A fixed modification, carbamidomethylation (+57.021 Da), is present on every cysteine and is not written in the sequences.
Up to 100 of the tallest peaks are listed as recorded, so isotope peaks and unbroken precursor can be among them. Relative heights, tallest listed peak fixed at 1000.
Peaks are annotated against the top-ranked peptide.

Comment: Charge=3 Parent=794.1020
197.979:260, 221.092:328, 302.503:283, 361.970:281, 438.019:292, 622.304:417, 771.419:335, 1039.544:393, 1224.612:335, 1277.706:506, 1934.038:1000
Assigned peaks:
1277.706: y11
1934.038: y17
221.092: b2
Top hit: YGILSIDDLIHEIITVGPHFK (0.60)
Neutral mass: 2379.284 Da

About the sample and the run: The sample was sourced from Saccharomyces cerevisiae. Experimental condition: material: affinity pull-down eluate. The protein sample was treated with trypsin for digestion. The data come from Orbitrap Fusion Lumos. These are deconvoluted peaks, so an ion of higher charge, the precursor included, can appear at its 1+ m/z.